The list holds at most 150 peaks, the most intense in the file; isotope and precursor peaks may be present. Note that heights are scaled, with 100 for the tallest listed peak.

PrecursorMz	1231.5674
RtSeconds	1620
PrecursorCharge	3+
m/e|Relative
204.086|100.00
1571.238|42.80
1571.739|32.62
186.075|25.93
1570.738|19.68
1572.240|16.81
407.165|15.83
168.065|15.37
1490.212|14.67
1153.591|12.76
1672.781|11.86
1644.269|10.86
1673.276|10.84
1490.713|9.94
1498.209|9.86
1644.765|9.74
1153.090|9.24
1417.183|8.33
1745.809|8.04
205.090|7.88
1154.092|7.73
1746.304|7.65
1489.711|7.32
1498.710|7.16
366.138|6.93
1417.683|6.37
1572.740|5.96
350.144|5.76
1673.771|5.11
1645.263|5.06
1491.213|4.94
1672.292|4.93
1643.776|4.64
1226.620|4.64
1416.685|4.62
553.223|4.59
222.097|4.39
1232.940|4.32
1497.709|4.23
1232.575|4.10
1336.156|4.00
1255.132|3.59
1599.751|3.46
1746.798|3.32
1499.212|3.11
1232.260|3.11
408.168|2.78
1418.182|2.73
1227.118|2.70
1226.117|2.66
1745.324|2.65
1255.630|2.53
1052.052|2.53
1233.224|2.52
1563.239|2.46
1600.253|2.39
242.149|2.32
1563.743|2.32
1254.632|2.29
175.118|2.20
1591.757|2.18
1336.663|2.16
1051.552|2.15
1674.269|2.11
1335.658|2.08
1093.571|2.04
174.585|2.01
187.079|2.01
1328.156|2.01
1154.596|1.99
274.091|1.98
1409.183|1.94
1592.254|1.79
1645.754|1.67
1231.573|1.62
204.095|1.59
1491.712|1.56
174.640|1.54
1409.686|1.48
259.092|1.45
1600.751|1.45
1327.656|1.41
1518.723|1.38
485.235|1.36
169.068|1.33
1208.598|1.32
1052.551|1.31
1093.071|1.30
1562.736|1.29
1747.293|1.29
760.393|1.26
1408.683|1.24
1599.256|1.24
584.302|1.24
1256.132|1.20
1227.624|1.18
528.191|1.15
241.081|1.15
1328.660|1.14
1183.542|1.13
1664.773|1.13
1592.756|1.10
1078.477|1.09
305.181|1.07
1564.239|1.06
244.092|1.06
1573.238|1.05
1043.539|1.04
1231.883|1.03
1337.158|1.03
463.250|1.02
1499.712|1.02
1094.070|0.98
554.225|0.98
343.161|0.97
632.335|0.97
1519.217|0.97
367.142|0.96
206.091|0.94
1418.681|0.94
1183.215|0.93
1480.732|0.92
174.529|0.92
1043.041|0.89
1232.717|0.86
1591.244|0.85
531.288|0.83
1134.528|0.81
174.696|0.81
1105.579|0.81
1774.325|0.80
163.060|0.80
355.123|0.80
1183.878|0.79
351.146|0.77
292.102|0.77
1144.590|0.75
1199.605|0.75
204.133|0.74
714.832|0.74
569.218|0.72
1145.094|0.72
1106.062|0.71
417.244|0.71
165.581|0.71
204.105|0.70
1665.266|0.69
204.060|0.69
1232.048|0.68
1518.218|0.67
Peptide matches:
  LQQDVLQFQKNQTNLER plus an N-glycan near 1591 Da; its composition is open: 0.90
Measured neutral mass: 3691.680 Da
Fragment annotation:
y1	175.118
y6	760.393
b2	242.149
b4	485.235
b5	584.302
HexNAc-2H2O	168.065
HexNAc-H2O	186.075
HexNAc	204.086
HexHexNAc	366.138
Hex2HexNAc	528.191
Y0++	1051.552
Y1++	1153.090
Y1+Fuc++	1226.117
Y2++	1254.632
Y2+Fuc++	1327.656
Y3++	1335.658
Y4++	1416.685
Y5++	1497.709
prec+++	1231.573
int. QD	244.092
int. QDV	343.161
HexNAc-2H2O isotope	169.068
HexNAc-H2O isotope	187.079
HexHexNAc isotope	367.142
Y0++ isotope	1052.052
Y0++ 2nd isotope	1052.551
Y1++ isotope	1153.591
Y1++ 2nd isotope	1154.092
Y1++ 3rd isotope	1154.596
Y1+Fuc++ isotope	1226.620
Y1+Fuc++ 2nd isotope	1227.118
Y1+Fuc++ 3rd isotope	1227.624
Y2++ isotope	1255.132
Y2++ 2nd isotope	1255.630
Y2++ 3rd isotope	1256.132
Y2+Fuc++ isotope	1328.156
Y2+Fuc++ 2nd isotope	1328.660
Y3++ isotope	1336.156
Y3++ 2nd isotope	1336.663
Y3++ 3rd isotope	1337.158
Y4++ isotope	1417.183
Y4++ 2nd isotope	1417.683
Y4++ 3rd isotope	1418.182
Y5++ isotope	1498.209
Y5++ 2nd isotope	1498.710
Y5++ 3rd isotope	1499.212

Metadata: The protease used was trypsin. Fragmentation method: HCD.